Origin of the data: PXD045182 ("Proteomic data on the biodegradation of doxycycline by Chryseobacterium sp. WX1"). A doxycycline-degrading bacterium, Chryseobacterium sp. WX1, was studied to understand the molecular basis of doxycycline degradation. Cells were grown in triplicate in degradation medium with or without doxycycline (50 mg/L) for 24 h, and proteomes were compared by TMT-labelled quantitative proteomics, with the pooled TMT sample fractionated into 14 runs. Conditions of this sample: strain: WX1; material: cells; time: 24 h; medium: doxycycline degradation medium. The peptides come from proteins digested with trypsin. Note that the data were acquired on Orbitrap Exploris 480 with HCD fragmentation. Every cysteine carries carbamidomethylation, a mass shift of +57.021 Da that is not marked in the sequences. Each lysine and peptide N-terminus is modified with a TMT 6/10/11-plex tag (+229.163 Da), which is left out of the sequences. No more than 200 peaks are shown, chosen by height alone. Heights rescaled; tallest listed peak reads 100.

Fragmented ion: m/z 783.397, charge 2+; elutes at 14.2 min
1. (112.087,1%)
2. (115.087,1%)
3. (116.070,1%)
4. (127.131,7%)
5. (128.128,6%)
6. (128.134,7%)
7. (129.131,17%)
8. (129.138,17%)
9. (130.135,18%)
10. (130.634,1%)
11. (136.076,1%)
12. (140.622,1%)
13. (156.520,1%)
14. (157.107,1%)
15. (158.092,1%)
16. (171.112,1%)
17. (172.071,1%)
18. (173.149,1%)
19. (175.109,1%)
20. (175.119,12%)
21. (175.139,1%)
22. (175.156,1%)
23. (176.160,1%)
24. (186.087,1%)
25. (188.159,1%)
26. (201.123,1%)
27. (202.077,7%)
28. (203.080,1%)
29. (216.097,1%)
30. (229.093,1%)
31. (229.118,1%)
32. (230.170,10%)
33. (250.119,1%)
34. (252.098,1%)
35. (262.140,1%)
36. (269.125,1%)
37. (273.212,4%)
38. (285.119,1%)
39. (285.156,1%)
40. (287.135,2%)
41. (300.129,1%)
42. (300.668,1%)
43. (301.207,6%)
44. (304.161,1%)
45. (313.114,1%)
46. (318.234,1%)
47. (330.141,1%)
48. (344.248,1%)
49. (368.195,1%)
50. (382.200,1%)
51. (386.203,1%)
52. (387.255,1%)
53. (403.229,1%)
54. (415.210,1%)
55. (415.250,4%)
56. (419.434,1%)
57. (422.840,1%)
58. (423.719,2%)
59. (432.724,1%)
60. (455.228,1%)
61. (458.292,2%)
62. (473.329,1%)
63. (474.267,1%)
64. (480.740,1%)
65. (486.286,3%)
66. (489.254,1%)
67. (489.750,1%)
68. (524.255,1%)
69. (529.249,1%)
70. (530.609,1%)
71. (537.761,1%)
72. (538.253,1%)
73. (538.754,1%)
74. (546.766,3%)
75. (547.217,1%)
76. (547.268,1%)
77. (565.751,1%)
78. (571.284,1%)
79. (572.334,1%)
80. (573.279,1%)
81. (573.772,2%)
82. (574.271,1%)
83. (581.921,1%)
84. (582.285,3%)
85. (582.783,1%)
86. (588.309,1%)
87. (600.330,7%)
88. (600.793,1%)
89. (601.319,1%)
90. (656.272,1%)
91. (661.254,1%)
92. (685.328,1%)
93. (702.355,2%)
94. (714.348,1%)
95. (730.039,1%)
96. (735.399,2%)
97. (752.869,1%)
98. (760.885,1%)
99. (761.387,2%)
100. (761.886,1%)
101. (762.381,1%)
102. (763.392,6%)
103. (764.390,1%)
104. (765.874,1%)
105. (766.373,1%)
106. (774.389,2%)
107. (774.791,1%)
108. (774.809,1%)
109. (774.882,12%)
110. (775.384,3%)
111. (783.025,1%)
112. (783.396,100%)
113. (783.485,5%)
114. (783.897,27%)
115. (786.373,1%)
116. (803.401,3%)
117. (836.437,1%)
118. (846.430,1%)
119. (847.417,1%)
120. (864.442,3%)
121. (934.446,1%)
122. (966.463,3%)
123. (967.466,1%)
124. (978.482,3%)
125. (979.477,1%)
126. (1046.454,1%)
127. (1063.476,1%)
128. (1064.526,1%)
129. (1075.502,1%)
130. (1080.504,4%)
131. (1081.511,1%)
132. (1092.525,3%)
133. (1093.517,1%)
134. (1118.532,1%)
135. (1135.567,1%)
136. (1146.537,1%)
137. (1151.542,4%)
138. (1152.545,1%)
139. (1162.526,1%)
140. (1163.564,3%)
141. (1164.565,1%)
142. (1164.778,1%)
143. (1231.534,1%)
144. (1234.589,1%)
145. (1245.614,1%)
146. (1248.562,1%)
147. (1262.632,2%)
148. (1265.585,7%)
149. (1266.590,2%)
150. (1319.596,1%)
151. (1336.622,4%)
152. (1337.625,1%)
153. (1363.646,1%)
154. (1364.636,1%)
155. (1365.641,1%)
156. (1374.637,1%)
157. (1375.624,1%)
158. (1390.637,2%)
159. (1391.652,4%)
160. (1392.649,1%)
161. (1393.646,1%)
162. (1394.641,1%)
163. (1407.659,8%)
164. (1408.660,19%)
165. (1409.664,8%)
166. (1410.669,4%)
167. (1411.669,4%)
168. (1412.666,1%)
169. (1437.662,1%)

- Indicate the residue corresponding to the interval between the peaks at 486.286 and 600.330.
  The residue matching the gap of 114.044 is asparagine (N), residue mass 114.043.

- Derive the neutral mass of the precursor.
  That works out to 1564.779 Da: (m/z − 1.00728) × 2.

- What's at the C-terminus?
  Arginine [R].

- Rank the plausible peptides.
  ANANYTNNAVER (0.99)

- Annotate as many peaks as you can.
  y1 at 175.119 | y2 at 304.161 | y3 at 403.229 | y4 at 474.267 | y5 at 588.309 | y6 at 702.355 | y7 at 803.401 | y8 at 966.463 | y9 at 1080.504 | y10 at 1151.542 | y11 at 1265.585 | b1 at 301.207 | b2 at 415.250 | b3 at 486.286 | b4 at 600.330 | b5 at 763.392 | b6 at 864.442 | b7 at 978.482 | b8 at 1092.525 | b9 at 1163.564 | b10 at 1262.632 | y1-H2O at 157.107 | y1-NH3 at 158.092 | y2-NH3 at 287.135 | y3-NH3 at 386.203 | y5-NH3 at 571.284 | y6-NH3 at 685.328 | y7-NH3 at 786.373 | y9-NH3 at 1063.476 | y11-NH3 at 1248.562 | b6-H2O at 846.430 | b6-NH3 at 847.417 | b8-NH3 at 1075.502 | b9-NH3 at 1146.537 | b10-NH3 at 1245.614 | b11-NH3 at 1374.637 | a1 at 273.212 | a2 at 387.255 | a3 at 458.292 | a4 at 572.334 | a5 at 735.399 | a8 at 1064.526 | a9 at 1135.567 | prec-H2O²⁺ at 774.389 | prec-NH3²⁺ at 774.882 | prec²⁺ at 783.396 | internal AV at 171.112 | internal NA at 186.087 | internal VE-CO at 201.123 | internal TN at 216.097 | internal NN at 229.093 | internal VE at 229.118 | internal NAV at 285.156 | internal NAN at 300.129 | internal TNN at 330.141 | immonium R-NH3 at 112.087 | immonium Y at 136.076 | cleaved tag at 230.170 | reporter at 127.131 | reporter at 128.128 | reporter at 128.134 | reporter at 129.131 | reporter at 129.138 | reporter at 130.135 | b5+i at 764.390 | prec-NH3²⁺+i at 775.384 | prec²⁺+i at 783.897 | y8+i at 967.466 | b7+i at 979.477 | y9+i at 1081.511 | y10+i at 1152.545 | b9+i at 1164.565 | y11+i at 1266.590

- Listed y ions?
  y1, y2, y3, y4, y5, y6, y7, y8, y9, y10 and y11.

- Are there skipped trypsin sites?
  None present.

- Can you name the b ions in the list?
  b1, b2, b3, b4, b5, b6, b7, b8, b9 and b10.